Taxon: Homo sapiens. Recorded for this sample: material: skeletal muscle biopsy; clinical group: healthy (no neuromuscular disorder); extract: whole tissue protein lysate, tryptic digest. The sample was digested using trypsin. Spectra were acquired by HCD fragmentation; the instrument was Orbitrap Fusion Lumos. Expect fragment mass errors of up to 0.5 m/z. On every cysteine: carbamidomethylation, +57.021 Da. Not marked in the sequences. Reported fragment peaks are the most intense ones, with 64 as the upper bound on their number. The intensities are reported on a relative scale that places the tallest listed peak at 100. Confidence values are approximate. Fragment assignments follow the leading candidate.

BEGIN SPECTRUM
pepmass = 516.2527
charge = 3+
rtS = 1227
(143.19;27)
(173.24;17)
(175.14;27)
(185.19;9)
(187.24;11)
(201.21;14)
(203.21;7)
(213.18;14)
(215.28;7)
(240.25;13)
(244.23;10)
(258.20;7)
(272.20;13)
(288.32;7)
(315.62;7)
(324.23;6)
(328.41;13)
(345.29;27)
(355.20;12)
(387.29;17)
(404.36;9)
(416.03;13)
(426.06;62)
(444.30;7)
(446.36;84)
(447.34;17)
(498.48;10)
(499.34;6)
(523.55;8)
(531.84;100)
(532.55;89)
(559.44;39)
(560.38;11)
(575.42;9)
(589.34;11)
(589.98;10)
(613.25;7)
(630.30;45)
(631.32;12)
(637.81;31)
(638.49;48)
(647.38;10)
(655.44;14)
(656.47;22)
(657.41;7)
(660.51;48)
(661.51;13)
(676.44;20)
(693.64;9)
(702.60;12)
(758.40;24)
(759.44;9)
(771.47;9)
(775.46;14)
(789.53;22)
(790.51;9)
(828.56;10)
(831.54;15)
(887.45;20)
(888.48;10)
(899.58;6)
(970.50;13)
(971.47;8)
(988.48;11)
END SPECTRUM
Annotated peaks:
175.14	y1
288.32	y2
345.29	y3
173.24	y3++
446.36	y4
559.44	y5
660.51	y6
789.53	y7
638.49	y11++
272.20	b2
387.29	b3
258.20	b4++
630.30	b5
315.62	b5++
758.40	b6
887.45	b7
444.30	b7++
988.48	b8
771.47	y7-H2O
899.58	y8-H2O
613.25	b5-NH3
970.50	b8-H2O
244.23	a2
447.34	y4 isotope
560.38	y5 isotope
631.32	b5 isotope
661.51	y6 isotope
759.44	b6 isotope
790.51	y7 isotope
888.48	b7 isotope
ID: RN[+0.9840]DQDQETITGLR - 0.75 or R[+0.9840]NDQDQETITGLR - 0.15
Source protein: Nebulin (NEB, P20929)
Organism: Homo sapiens
Observed mass: 1545.736 Da